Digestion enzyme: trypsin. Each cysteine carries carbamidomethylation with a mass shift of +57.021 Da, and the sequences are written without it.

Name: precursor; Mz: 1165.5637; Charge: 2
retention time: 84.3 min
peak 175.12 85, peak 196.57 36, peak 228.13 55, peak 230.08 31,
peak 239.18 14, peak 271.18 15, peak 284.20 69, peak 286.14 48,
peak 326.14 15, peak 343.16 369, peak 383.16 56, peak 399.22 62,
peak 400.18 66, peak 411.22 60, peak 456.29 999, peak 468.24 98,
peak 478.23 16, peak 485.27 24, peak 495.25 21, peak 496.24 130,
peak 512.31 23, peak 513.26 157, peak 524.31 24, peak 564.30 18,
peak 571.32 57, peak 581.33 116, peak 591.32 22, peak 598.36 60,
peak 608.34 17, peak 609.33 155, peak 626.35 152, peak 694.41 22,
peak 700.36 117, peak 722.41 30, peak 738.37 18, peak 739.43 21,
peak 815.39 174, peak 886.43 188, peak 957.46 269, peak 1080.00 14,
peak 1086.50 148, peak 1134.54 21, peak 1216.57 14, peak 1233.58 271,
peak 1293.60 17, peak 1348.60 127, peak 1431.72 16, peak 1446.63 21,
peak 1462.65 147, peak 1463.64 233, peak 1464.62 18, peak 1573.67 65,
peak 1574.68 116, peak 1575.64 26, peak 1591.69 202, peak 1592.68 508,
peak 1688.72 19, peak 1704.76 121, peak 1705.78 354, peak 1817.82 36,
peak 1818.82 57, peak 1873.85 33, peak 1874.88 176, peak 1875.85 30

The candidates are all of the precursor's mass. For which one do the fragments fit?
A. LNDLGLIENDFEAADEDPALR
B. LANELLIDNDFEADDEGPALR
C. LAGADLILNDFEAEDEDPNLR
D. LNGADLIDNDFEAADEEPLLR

A
Compare the matched b and y ions: 19 for A, 3 for B, 1 for C and 3 for D.

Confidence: high
Peak assignments: 175.12 = y1 | 456.29 = y4 | 571.32 = y5 | 700.36 = y6 | 815.39 = y7 | 886.43 = y8 | 957.46 = y9 | 1086.50 = y10 | 1233.58 = y11 | 1348.60 = y12 | 1462.65 = y13 | 1591.69 = y14 | 1704.76 = y15 | 1874.88 = y17 | 228.13 = b2 | 343.16 = b3 | 513.26 = b5 | 626.35 = b6 | 739.43 = b7 | 271.18 = y2-NH3 | 1216.57 = y11-NH3 | 1573.67 = y14-H2O | 1574.68 = y14-NH3 | 326.14 = b3-NH3 | 495.25 = b5-H2O | 496.24 = b5-NH3 | 608.34 = b6-H2O | 609.33 = b6-NH3 | 722.41 = b7-NH3 | 485.27 = a5 | 598.36 = a6 | 230.08 = int ND | 284.20 = int LGL | 286.14 = int DLG | 399.22 = int DLGL | 400.18 = int NDLG